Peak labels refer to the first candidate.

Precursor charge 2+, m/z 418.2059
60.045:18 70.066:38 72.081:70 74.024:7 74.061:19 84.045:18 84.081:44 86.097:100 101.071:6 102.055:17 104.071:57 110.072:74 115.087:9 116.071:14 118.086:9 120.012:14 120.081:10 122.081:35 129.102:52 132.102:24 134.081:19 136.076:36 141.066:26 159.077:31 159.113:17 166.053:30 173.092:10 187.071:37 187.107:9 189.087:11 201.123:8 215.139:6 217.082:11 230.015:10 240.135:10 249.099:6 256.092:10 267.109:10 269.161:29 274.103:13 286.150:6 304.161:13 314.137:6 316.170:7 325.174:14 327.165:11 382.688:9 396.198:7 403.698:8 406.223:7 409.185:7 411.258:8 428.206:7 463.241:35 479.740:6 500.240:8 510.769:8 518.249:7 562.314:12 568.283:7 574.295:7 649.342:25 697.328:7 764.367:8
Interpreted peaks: y1 +L (132.10) | y2 +H (269.16) | y3 +H (406.22) | y4 +G (463.24) | y5 +V (562.31) | y6 +S (649.34) | y6^2+ (325.17) | y7 +D (764.37) | y7^2+ (382.69) | b2 +AD (187.07) | b3 +S (274.10) | y6-18^2+ (316.17) | b3-18 (256.09) | a2 (159.08) | SV-28 internal (159.11) | SV internal (187.11) | Imm-S (60.05) | Imm-V (72.08) | Imm-L/I (86.10) | Imm-H (110.07)
Proposed peptides:
1) ADSVGHHL | 99%
Molecular formula: C35H54N12O12 | Precursor mass error: -1.4 ppm | Intensity explained: 45% | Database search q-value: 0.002 | Order taken from the database: none

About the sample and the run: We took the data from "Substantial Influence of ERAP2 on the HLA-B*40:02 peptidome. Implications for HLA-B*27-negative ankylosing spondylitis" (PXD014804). Source organism: Homo sapiens. Experimental condition: strain: HMy2.C1R transfected with HLA-B*40:02; material: B lymphoblastoid cells; extract: HLA class I-bound peptides (W6/32 immunoaffinity, acid elution). Measurement was carried out with no protease digestion. Spectra were recorded on Q Exactive using HCD fragmentation.